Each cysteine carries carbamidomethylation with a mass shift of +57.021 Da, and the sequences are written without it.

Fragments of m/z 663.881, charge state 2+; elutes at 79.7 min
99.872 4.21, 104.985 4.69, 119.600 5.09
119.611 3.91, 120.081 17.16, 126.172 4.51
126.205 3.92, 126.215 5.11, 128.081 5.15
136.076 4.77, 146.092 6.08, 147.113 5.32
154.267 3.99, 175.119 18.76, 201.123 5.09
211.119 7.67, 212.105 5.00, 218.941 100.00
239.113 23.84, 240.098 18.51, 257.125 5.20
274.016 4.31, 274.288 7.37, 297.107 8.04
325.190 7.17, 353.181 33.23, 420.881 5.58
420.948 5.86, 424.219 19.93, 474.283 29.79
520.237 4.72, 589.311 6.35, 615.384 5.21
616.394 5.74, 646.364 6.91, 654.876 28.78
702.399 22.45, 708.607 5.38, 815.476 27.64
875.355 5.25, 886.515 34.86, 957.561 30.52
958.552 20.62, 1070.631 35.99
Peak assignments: 175.119: y1; 239.113: b2-H2O; 240.098: b2-NH3; 257.125: b2; 353.181: b3-NH3; 424.219: b4-NH3; 474.283: y3; 589.311: y4; 654.876: precursor-H2O^2+; 702.399: y5; 815.476: y6; 886.515: y7; 957.561: y8; 1070.631: y9
Best hit: QQLAALLDWLR 0.99
Mods: none
Explained intensity: 54%
Bond coverage: 8 of 10
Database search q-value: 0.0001
Observed mass: 1325.747 Da
Order taken from the database: W9-L10

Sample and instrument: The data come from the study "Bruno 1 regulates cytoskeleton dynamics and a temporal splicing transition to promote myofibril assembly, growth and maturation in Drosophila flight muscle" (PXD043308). This one is from Drosophila melanogaster. Recorded for this sample: material: flight muscle. enzyme=trypsin. Mass spectrometer Q Exactive HF, fragmentation HCD.